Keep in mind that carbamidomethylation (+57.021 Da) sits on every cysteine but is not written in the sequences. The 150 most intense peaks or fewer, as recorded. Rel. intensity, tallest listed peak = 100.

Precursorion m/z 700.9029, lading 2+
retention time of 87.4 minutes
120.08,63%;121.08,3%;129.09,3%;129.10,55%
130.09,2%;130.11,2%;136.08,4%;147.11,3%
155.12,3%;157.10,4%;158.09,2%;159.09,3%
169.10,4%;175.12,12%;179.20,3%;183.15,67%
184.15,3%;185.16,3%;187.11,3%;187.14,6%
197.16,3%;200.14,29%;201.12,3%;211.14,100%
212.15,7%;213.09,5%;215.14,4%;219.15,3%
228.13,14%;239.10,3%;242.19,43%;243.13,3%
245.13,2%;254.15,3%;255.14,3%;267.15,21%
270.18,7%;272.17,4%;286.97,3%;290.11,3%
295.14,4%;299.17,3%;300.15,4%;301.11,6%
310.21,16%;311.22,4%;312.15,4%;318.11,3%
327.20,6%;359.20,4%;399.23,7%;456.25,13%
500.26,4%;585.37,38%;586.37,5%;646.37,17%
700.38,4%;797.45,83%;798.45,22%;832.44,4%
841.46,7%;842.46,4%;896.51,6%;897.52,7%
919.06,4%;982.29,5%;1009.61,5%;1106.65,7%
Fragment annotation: 175.12 y1 +R | 272.17 y2 +P | 359.20 y3 +S | 585.37 y5 +LL | 797.45 y7 +PD | 399.23 y7^2 | 896.51 y8 +V | 1009.61 y9 +L | 1106.65 y10 +P | 295.14 b2 +FF | 158.09 y1-17 | 255.14 y2-17 | 267.15 a2 | 310.21 internal PLV | 312.15 internal VPD | 120.08 Imm-F | 121.08 Imm-F M+1 | 311.22 internal PLV M+1 | 586.37 y5 M+1 | 798.45 y7 M+1
Putative peptide: FFPLVPDLLSPR
ID confidence: 0.99
Mods: none
Formula: C69H105N15O16
Precursor error: +3.5 ppm
Explained intensity: 39%
Bond coverage: 8 of 11
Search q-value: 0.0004
From protein: Methyltransferase HEMK2 (HEMK2, Q9Y5N5)
Precursor neutral mass: 1399.791 Da
Order not shown by the fragments: P6-D7

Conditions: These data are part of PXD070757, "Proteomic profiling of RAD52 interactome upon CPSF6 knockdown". The sample analysed here came from Homo sapiens. Experimental condition: strain: HEK293T; material: cells; genotype: control shRNA; treatment: RAD52-FLAG bait; extract: anti-FLAG immunoprecipitation. Protease used: trypsin. Acquisition: HCD on Q Exactive.